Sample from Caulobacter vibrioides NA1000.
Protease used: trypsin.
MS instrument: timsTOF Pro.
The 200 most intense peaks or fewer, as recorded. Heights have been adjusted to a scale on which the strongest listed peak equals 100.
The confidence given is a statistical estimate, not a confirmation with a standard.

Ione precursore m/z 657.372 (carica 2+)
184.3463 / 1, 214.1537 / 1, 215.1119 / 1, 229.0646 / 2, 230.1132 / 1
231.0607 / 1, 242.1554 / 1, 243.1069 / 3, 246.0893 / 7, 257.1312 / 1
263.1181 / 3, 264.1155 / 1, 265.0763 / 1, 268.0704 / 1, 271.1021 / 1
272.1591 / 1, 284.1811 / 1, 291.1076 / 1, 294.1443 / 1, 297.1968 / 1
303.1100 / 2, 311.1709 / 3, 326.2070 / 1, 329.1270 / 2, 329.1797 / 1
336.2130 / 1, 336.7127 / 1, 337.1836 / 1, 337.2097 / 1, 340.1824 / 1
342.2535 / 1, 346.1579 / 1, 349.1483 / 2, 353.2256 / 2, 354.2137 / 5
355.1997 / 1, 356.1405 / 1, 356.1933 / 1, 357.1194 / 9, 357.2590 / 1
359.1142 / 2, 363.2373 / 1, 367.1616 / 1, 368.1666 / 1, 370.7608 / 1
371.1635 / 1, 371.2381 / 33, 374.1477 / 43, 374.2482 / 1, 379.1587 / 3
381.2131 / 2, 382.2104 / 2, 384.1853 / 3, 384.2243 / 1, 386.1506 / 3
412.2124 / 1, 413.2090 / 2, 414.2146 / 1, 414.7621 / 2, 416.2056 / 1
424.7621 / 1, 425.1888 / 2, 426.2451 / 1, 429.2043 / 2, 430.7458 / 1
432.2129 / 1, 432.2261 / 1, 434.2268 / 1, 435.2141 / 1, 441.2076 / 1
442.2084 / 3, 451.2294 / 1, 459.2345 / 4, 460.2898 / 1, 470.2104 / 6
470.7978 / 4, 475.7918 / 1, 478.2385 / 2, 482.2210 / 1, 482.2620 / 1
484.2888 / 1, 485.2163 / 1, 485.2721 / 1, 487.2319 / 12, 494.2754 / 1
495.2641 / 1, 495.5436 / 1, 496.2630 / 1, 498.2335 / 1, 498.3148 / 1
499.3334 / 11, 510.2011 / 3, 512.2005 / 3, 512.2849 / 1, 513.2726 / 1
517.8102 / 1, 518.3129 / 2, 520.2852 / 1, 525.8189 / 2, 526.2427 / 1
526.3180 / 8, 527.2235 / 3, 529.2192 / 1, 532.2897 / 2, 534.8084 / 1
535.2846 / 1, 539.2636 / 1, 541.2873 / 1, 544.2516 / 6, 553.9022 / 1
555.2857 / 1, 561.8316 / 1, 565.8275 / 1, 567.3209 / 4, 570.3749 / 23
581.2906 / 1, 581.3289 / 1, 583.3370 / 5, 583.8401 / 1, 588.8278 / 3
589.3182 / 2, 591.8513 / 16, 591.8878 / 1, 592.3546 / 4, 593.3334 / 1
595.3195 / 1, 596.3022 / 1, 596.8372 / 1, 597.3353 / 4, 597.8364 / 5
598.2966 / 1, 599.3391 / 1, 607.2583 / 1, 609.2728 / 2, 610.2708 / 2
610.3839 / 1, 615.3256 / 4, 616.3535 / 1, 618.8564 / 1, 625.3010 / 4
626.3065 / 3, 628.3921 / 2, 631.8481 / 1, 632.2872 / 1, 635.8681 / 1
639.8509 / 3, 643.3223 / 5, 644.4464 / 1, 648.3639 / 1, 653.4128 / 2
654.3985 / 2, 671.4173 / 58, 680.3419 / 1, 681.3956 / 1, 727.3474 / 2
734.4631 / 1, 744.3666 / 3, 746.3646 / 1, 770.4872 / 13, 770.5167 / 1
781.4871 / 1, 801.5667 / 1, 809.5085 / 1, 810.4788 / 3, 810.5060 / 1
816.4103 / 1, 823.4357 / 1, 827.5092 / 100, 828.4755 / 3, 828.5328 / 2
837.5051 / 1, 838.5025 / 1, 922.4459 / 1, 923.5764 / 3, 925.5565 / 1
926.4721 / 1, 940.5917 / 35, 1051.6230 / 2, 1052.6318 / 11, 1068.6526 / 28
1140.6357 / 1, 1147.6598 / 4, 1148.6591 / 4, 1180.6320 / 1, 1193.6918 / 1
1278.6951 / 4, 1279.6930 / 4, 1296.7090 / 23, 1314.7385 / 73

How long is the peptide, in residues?
Its length is 12 residues.

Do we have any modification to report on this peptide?
No modification to report.

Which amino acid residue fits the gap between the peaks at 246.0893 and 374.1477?
The two peaks differ by 128.0584; this matches glutamine (Q), residue mass 128.0586.

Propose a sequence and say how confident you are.
MNQLGVTAKPVR
Chance of being right: 0.99

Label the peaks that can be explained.
mz,ion
371.2381,y3
499.3334,y4
570.3749,y5
671.4173,y6
336.2130,y6++
770.4872,y7
827.5092,y8
940.5917,y9
470.7978,y9++
1068.6526,y10
591.8513,y11++
246.0893,b2
374.1477,b3
487.2319,b4
544.2516,b5
643.3223,b6
744.3666,b7
353.2256,y3-H2O
354.2137,y3-NH3
653.4128,y6-H2O
654.3985,y6-NH3
809.5085,y8-H2O
810.4788,y8-NH3
923.5764,y9-NH3
1051.6230,y10-NH3
525.8189,y10-H2O++
526.3180,y10-NH3++
583.3370,y11-NH3++
229.0646,b2-NH3
356.1405,b3-H2O
357.1194,b3-NH3
470.2104,b4-NH3
526.2427,b5-H2O
527.2235,b5-NH3
625.3010,b6-H2O
727.3474,b7-NH3
926.4721,b9-NH3
346.1579,a3
459.2345,a4
615.3256,a6
648.3639,precursor-H2O++
215.1119,internal NQ-CO
243.1069,internal NQ
272.1591,internal VTA
329.1797,internal GVTA
356.1933,internal NQL
583.8401,y11-NH3++ iso1
592.3546,y11++ iso1
626.3065,b6-H2O iso1

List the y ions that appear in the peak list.
y3, y4, y5, y6, y7, y8, y9, y10 and y11.

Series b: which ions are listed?
b2, b3, b4, b5, b6 and b7.

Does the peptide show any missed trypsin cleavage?
Missed sites: 0.